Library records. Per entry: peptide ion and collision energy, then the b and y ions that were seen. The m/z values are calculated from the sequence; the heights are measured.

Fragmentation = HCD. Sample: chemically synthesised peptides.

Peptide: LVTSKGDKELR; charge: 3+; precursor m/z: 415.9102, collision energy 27
[175.119, 11] y1
[213.160, 7] b2
[288.203, 2] y2
[417.246, 2] y3
[423.246, 8] y7(2+)
[466.762, 13] y8(2+)
[517.285, 100] y9(2+)
[545.341, 3] y4
[566.820, 30] y10(2+)
[717.389, 13] y6
[845.484, 3] y7

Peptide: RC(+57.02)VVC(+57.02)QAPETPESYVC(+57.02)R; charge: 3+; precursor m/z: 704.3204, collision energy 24
[175.119, 3] y1
[258.142, 5] b4(2+)
[338.157, 14] b5(2+)
[402.186, 18] b6(2+)
[416.207, 3] b3
[434.218, 4] y3
[437.705, 36] b7(2+)
[455.708, 41] y7(2+)
[486.231, 4] b8(2+)
[506.232, 14] y8(2+)
[515.276, 22] b4
[550.752, 4] b9(2+)
[597.281, 8] y4
[601.276, 19] b10(2+)
[619.280, 89] y10(2+)
[654.798, 11] y11(2+)
[675.307, 16] b5
[684.313, 13] y5
[803.365, 24] b6
[813.356, 5] y6
[874.402, 100] b7
[910.409, 72] y7
[1011.456, 13] y8
[1100.498, 9] b9
[1140.499, 5] y9
[1201.545, 16] b10
[1237.552, 64] y10

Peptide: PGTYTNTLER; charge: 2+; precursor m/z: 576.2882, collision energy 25
[155.081, 59] b2
[175.119, 33] y1
[256.129, 54] b3
[304.162, 16] y2
[419.193, 16] b4
[499.251, 31] y8(2+)
[518.293, 16] y4
[520.240, 23] b5
[527.762, 9] y9(2+)
[632.336, 43] y5
[733.384, 100] y6
[896.447, 72] y7
[997.495, 55] y8
[1054.516, 92] y9

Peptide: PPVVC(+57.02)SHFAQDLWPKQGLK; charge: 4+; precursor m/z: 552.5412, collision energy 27
[147.113, 6] y1
[335.716, 13] y6(2+)
[389.189, 6] b7(2+)
[428.756, 5] y7(2+)
[445.277, 1] y4
[462.723, 4] b8(2+)
[485.298, 11] y8(2+)
[498.242, 5] b9(2+)
[552.295, 14] y14(3+)
[553.280, 100] b5
[562.271, 5] b10(2+)
[619.785, 44] b11(2+)
[638.661, 2] y16(3+)
[642.359, 6] y11(2+)
[649.989, 2] b17(3+)
[670.425, 34] y6
[671.684, 4] y17(3+)
[676.327, 14] b12(2+)
[704.035, 24] y18(3+)
[715.893, 7] y12(2+)
[769.366, 2] b13(2+)
[856.504, 2] y7
[907.954, 2] y15(2+)
[957.488, 5] y16(2+)

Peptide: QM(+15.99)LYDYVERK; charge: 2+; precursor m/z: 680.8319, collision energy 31
[147.113, 9] y1
[276.101, 30] b2
[303.214, 25] y2
[389.185, 9] b3
[432.257, 26] y3
[486.743, 16] y7(2+)
[531.325, 33] y4
[543.285, 15] y8(2+)
[607.779, 39] b9(2+)
[616.803, 8] y9(2+)
[694.388, 77] y5
[809.415, 100] y6
[972.479, 95] y7
[1085.563, 96] y8
[1232.598, 3] y9

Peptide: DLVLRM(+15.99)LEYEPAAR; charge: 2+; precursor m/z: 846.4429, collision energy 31
[175.119, 55] y1
[229.118, 15] b2
[328.187, 20] b3
[414.246, 100] y4
[441.271, 4] b4
[543.289, 5] y5
[597.372, 14] b5
[706.352, 37] y6
[788.929, 55] y13(2+)
[835.394, 17] y7
[948.479, 20] y8
[986.534, 15] b8
[1095.514, 9] y9
[1278.640, 27] b10

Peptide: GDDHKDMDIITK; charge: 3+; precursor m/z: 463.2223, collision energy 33
[147.113, 91] y1
[173.056, 23] b2
[248.160, 100] y2
[334.635, 21] b6(2+)
[361.245, 41] y3
[425.142, 12] b4
[457.669, 45] b8(2+)
[474.329, 32] y4
[514.211, 11] b9(2+)
[550.792, 26] y9(2+)
[589.356, 32] y5
[668.263, 10] b6
[835.423, 9] y7
[914.331, 40] b8
[1027.415, 31] b9

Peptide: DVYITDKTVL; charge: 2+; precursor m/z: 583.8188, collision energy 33
[132.102, 71] y1
[215.103, 100] b2
[231.170, 12] y2
[378.166, 78] b3
[460.313, 19] y4
[491.250, 14] b4
[575.340, 20] y5
[592.298, 12] b5
[676.388, 89] y6
[707.325, 4] b6
[789.472, 26] y7
[835.420, 4] b7
[936.467, 40] b8
[952.535, 20] y8
[1035.536, 6] b9